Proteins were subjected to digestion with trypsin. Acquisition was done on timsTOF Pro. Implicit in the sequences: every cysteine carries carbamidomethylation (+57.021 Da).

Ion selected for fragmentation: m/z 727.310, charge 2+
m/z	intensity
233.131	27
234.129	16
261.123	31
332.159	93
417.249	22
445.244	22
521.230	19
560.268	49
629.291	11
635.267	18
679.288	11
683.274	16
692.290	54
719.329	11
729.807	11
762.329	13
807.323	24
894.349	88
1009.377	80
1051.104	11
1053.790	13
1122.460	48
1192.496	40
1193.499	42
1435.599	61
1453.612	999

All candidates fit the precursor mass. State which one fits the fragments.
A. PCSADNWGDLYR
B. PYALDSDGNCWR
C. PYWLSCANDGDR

It's B: PYALDSDGNCWR. b and y ions matched in the spectrum: 0 for A, 13 for B and 3 for C.

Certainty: 99%
Fragment ions:
* 521.230 = y3
* 635.267 = y4
* 692.290 = y5
* 807.323 = y6
* 894.349 = y7
* 1009.377 = y8
* 1122.460 = y9
* 1193.499 = y10
* 261.123 = b2
* 332.159 = b3
* 445.244 = b4
* 560.268 = b5
* 762.329 = b7
* 629.291 = b6-H2O
* 233.131 = a2
* 417.249 = a4
* 1453.612 = parent